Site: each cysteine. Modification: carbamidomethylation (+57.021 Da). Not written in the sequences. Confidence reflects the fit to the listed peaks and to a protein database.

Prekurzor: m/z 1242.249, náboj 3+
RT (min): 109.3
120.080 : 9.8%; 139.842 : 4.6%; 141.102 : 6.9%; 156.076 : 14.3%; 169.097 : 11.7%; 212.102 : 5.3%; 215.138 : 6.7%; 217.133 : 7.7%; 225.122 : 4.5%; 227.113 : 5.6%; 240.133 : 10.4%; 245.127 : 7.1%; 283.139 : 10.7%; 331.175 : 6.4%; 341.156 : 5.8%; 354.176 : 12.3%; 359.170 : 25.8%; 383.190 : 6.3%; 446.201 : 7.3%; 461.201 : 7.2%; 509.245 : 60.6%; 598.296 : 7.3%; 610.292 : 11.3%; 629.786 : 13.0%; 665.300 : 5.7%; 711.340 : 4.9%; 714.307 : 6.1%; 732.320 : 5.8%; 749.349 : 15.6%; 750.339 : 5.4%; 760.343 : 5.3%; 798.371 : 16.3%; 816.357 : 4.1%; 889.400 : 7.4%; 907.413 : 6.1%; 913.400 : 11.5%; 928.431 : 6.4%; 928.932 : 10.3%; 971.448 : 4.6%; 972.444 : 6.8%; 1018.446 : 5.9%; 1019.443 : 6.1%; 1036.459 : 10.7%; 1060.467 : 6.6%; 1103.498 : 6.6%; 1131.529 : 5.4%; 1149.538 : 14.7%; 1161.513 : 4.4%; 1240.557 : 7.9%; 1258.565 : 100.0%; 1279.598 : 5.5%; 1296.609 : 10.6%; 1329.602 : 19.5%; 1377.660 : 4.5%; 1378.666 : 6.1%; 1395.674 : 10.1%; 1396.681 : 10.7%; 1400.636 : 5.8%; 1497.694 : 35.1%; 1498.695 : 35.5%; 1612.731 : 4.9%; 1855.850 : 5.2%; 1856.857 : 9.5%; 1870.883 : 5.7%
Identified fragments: {"156.076": "y1", "227.113": "y2", "341.156": "y3", "509.245": "y5", "610.292": "y6", "711.340": "y7", "798.371": "y8", "913.400": "y9", "1060.467": "y10", "1161.513": "y11", "1258.565": "y12", "629.786": "y12²⁺", "1329.602": "y13", "665.300": "y13²⁺", "1400.636": "y14", "1497.694": "y15", "749.349": "y15²⁺", "1855.850": "y18", "928.431": "y18²⁺", "760.343": "b8", "907.413": "b9", "1036.459": "b10", "1149.538": "b11", "1296.609": "b12", "1395.674": "b13", "1240.557": "y12-H2O", "225.122": "b2-H2O", "383.190": "b4-H2O", "889.400": "b9-H2O", "1018.446": "b10-H2O", "1131.529": "b11-H2O", "1377.660": "b13-H2O", "215.138": "a2", "141.102": "PA-CO internal", "169.097": "PA internal", "212.102": "NP internal", "217.133": "PF-CO internal", "240.133": "PAA internal", "245.127": "PF internal", "283.139": "NPA internal", "354.176": "NPAA internal", "359.170": "PFN internal", "446.201": "NSPF internal", "461.201": "PTFD internal", "598.296": "PFNPAA internal", "120.080": "imm. F", "928.932": "y18²⁺ M+1", "1019.443": "b10-H2O M+1", "1378.666": "b13-H2O M+1", "1396.681": "b13 M+1", "1498.695": "y15 M+1", "1856.857": "y18 M+1"}
Top hit: EIGTSSGQFELFVTTANSPFNPAAPTFDSTTPANAH (very strong)
Chemical formula: C165H242N42O57
Monoisotopic mass: 3723.7329 Da
Intensity explained: 91%
Bonds covered: 21 of 35
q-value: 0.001
From protein: Uncharacterized protein (NVIE_016740, A0A060HS03)
Precursor neutral mass: 3723.725 Da

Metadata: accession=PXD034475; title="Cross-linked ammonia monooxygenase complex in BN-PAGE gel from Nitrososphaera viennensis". Organism: Nitrososphaera viennensis EN76. Recorded for this sample: strain: EN76; material: membrane protein complex (ammonia monooxygenase band); treatment: DSSO cross-linking; medium: freshwater medium with ammonium chloride and pyruvate, continuous culture; extract: DDM membrane extract, BN-PAGE band 7. The sample was digested using trypsin. Spectra were recorded on Q Exactive HF using HCD fragmentation.